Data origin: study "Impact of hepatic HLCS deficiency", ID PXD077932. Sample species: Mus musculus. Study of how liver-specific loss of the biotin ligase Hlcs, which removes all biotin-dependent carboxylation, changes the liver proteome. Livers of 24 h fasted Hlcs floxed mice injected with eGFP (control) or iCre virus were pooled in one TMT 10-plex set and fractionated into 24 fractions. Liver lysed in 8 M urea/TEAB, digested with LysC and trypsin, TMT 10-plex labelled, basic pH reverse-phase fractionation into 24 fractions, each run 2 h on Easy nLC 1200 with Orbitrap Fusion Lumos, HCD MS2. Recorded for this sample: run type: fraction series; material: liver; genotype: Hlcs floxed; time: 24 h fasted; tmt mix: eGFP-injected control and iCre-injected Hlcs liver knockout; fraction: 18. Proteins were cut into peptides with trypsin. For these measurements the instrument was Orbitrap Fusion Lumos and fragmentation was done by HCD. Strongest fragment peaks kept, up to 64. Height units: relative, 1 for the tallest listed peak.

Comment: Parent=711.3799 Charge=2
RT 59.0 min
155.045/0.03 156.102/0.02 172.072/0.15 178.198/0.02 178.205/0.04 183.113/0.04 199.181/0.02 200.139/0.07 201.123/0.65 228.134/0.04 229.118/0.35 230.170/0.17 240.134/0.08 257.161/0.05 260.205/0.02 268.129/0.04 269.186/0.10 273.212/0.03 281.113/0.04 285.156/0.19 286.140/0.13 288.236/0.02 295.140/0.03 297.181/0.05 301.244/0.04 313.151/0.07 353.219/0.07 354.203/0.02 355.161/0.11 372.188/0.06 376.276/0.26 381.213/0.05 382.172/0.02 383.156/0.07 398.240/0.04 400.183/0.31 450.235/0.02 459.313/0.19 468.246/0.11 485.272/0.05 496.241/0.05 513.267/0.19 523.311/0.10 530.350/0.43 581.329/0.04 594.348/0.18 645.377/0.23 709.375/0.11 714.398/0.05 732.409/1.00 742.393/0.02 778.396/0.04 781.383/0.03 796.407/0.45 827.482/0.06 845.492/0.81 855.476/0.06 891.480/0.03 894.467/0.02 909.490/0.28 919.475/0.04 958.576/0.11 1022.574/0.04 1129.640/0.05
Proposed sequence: DIGNIISDAM[Oxidation]K[TMT6plex] - near certain
Mass error: +1.2 ppm
Share of listed intensity explained: 80%
Cleavages seen: 9 of 10
Taxon: Mus musculus
Residues whose order the peaks leave open: D1-I2
Identified fragments: 732.409 [y5-CH4SO] | 845.492 [y6-CH4SO] | 201.123 [a2] | 796.407 [y5] | 530.350 [y3-CH4SO] | 229.118 [b2] | 400.183 [b4] | 909.490 [y6] | 376.276 [y1] | 645.377 [y4-CH4SO] | 459.313 [y2-CH4SO] | 513.267 [b5] | 285.156 [int. IGN] | 594.348 [y3] | 230.170 [whole tag] | 286.140 [b3] | 958.576 [y7-CH4SO] | 709.375 [y4] | 523.311 [y2] | 383.156 [b4-NH3] | 372.188 [a4] | 485.272 [a5] | 1129.640 [y9-CH4SO] | 496.241 [b5-NH3] | 398.240 [int. IGNI] | 1022.574 [y7] | 268.129 [b3-H2O] | 778.396 [y5-H2O] | 891.480 [y6-H2O] | 382.172 [b4-H2O]